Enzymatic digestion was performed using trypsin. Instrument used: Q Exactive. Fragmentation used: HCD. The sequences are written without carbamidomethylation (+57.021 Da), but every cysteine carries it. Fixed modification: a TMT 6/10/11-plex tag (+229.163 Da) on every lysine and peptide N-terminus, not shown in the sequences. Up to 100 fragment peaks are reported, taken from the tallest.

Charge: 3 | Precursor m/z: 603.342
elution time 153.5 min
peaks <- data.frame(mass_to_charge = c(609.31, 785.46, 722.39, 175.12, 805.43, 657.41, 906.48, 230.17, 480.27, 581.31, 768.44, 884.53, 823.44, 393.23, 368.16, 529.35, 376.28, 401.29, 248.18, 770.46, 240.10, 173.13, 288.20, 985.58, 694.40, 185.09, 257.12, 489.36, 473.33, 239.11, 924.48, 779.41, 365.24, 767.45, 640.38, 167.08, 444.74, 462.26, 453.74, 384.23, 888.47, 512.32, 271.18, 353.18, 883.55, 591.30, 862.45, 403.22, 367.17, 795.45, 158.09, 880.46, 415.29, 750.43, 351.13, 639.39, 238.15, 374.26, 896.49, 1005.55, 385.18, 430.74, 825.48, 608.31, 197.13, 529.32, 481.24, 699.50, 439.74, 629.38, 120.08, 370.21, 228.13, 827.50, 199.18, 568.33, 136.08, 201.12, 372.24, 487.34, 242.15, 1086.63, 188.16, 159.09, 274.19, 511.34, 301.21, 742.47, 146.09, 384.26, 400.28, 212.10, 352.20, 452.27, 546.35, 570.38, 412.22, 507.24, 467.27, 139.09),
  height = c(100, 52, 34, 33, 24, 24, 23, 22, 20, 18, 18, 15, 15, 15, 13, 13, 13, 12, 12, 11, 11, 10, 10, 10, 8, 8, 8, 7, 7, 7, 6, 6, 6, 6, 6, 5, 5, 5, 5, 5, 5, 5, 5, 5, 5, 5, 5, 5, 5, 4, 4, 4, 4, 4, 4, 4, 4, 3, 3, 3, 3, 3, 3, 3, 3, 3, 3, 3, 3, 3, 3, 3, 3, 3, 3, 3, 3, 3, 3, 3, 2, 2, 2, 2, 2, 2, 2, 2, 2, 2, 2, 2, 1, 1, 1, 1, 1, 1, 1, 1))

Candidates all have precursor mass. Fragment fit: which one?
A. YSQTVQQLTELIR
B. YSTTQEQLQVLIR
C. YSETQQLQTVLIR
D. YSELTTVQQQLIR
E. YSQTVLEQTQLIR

D, YSELTTVQQQLIR. Series b and y, matched ions: 5 for A, 6 for B, 8 for C, 14 for D and 6 for E.

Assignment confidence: very high, 99%
Interpreted peaks: {"609.31": "b3", "785.46": "y6", "722.39": "b4", "175.12": "y1", "805.43": "b5-H2O", "906.48": "b6-H2O", "230.17": "cleaved tag", "480.27": "b2", "581.31": "a3", "768.44": "y6-NH3", "884.53": "y7", "823.44": "b5", "393.23": "b1", "529.35": "y4", "401.29": "y3", "173.13": "TV-CO internal", "288.20": "y2", "985.58": "y8", "694.40": "a4", "257.12": "QQ internal", "924.48": "b6", "365.24": "a1", "640.38": "y5-NH3", "462.26": "b2-H2O", "512.32": "y4-NH3", "271.18": "y2-NH3", "591.30": "b3-H2O", "795.45": "a5", "158.09": "y1-NH3", "896.49": "a6", "1005.55": "b7-H2O", "385.18": "QQQ internal", "370.21": "QQL internal", "228.13": "VQ internal", "136.08": "imm. Y", "201.12": "TV internal", "242.15": "QL internal", "1086.63": "y9", "511.34": "y4-H2O", "384.26": "y3-NH3", "452.27": "a2"}